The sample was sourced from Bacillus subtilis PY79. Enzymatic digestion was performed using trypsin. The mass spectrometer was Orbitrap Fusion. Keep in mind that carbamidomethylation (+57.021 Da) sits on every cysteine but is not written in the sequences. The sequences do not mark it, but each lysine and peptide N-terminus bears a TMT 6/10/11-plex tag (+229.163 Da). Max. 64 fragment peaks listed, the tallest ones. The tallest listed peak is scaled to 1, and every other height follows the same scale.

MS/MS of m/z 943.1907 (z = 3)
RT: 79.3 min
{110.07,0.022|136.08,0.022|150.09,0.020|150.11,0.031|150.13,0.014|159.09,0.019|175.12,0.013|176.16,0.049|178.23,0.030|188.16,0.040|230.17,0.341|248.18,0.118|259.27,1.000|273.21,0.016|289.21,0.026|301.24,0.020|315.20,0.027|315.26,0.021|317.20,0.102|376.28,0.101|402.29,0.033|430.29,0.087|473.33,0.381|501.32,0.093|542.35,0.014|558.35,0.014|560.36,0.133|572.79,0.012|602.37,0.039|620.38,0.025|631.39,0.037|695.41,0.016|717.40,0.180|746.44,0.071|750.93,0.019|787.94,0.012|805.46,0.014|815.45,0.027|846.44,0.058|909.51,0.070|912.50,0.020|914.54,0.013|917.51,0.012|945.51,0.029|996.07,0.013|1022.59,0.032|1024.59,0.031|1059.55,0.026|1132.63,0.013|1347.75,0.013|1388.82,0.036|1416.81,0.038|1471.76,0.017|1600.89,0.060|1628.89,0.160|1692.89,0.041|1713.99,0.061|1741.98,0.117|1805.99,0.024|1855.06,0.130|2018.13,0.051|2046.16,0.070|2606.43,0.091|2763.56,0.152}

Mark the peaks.
136.08 (imm Y); 159.09 (imm W); 230.17 (whole tag); 289.21 (a1); 317.20 (b1); 376.28 (y1); 402.29 (a2); 430.29 (b2); 473.33 (y2); 501.32 (b3); 542.35 (y3-H2O); 560.36 (y3); 602.37 (b4); 717.40 (b5); 746.44 (y4); 846.44 (b6); 909.51 (y5); 917.51 (a7); 945.51 (b7); 1022.59 (y6); 1059.55 (b8); 1347.75 (y9-CH4SO); 1388.82 (a9); 1416.81 (b9); 1628.89 (b11-CH4SO); 1692.89 (b11); 1741.98 (b12-CH4SO); 1805.99 (b12); 1855.06 (b13-CH4SO); 2018.13 (b14-CH4SO)

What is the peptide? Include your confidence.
{"SLATN[+0.9840]EVNKM[+15.9949]EILYWSPK": 0.99}

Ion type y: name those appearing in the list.
y1, y2, y3, y4, y5 and y6.